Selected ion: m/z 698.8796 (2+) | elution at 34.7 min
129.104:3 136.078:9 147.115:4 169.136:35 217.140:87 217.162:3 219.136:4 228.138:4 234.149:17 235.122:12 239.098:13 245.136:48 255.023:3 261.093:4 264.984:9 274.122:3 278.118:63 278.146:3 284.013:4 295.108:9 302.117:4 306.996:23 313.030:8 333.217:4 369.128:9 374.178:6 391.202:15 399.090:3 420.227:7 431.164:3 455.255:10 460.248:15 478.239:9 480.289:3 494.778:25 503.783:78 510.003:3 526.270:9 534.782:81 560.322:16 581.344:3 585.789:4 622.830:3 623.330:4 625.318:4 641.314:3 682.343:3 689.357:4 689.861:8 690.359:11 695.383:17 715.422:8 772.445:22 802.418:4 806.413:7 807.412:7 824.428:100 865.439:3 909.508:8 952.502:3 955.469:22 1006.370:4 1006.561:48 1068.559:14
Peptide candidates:
- LSKLMENTFVSK (confidence 99%)
Formula: C62H105N15O19S
Precursor mass error: +1.0 ppm
Matched intensity: 31%
Backbone bonds with an ion: 9 of 11
From protein: DNA replication ATP-dependent helicase/nuclease DNA2 (DNA2, P51530)
Location: 578-589
Organism: Homo sapiens
Measured neutral mass: 1395.745 Da
Peak assignments: 129.104 [y1-H2O]; 147.115 [y1]; 234.149 [y2]; 333.217 [y3]; 374.178 [int(LME)]; 478.239 [y8^2]; 480.289 [y4]; 526.270 [y9-NH3^2]; 534.782 [y9^2]; 581.344 [y5]; 695.383 [y6]; 806.413 [y7-H2O]; 807.412 [y7-H2O iso1]; 824.428 [y7]; 955.469 [y8]; 1068.559 [y9]

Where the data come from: Sample from Homo sapiens. Spectra were acquired by HCD fragmentation.